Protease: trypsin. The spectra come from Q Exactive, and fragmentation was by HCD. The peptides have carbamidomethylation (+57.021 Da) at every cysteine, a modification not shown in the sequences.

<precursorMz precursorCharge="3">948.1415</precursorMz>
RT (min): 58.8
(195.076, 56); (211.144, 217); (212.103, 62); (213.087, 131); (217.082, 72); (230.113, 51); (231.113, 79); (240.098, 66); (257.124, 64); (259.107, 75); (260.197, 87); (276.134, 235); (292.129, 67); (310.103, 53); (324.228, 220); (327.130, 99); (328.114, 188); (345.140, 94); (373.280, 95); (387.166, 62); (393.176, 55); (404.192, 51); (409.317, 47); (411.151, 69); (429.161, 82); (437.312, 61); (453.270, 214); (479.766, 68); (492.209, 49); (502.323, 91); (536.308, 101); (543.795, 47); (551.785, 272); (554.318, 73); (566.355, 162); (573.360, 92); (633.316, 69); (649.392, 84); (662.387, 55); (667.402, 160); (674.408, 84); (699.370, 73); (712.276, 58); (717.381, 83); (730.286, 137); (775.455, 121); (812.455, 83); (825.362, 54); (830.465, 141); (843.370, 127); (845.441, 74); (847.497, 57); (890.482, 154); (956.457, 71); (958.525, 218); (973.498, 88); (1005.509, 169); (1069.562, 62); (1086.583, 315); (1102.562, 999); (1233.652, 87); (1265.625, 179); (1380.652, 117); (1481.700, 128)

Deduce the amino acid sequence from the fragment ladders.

The precursor, m/z 948.1415 with charge state 3+, has neutral mass 2841.403 Da.

Stepping through the y ions from the C-terminus, beginning from water plus a proton (19.018):
y2 260.197: +241.179 = maybe K + L/I; order not shown
y3 373.280: +113.083 = L/I
y4 502.323: +129.043 = E
y5 573.360: +71.037 = A
y6 674.408: +101.048 = T
y7 775.455: +101.047 = T
y8 890.482: +115.027 = D
y9 1005.509: +115.027 = D
y10 1102.562: +97.053 = P
y11 1265.625: +163.063 = Y
y12 1380.652: +115.027 = D
y13 1481.700: +101.048 = T
MH+ - last y ion: 1360.71 = a stretch of undetermined residues

b ladder from the N-terminus, baseline proton = 1.007:
b2 211.144: +210.137 = maybe L/I + P; order not shown
b3 324.228: +113.084 = L/I
b4 437.312: +113.084 = L/I
b5 566.355: +129.043 = E
b6 667.402: +101.047 = T
b7 830.465: +163.063 = Y
b8 958.525: +128.060 = Q
b9 1086.583: +128.058 = Q
b10 1233.652: +147.069 = F

Between the cleavages of b 1233.652 and y 1481.700, by the precursor mass: 128.07 = Q

Putting the steps together: (210.137 Da)LLETYQQFQTDYPDDTTAEL(241.179 Da). This is not a full sequence. Each L may be isoleucine.

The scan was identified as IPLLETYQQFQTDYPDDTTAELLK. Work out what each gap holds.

IP accounts for the 210.137 gap (calc. 210.137).
LK accounts for the 241.179 gap (calc. 241.179).
Whole peptide: calculated 2841.396 Da, measured 2841.403.

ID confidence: 0.98
Ions assigned: b2+ 211.144, int QT-H2O 212.103, int PD 213.087, int TD 217.082, int QT 230.113, int QQ 257.124, y2+ 260.197, int QF 276.134, int YQ 292.129, b3+ 324.228, int QTD-H2O 327.130, int PDD 328.114, int QTD 345.140, y3+ 373.280, int TYQ 393.176, int QQF 404.192, a4+ 409.317, int PDDT 429.161, b4+ 437.312, int PLLE 453.270, int FQTD 492.209, y4+ 502.323, y10++ 551.785, int PLLET 554.318, b5+ 566.355, y5+ 573.360, y11++ 633.316, b6-H2O+ 649.392, b6+ 667.402, y6+ 674.408, int PLLETY 717.381, y7+ 775.455, b7-H2O+ 812.455, b7+ 830.465, y8+ 890.482, b8+ 958.525, y9+ 1005.509, b9-NH3+ 1069.562, b9+ 1086.583, y10+ 1102.562, b10+ 1233.652, y11+ 1265.625, y12+ 1380.652, y13+ 1481.700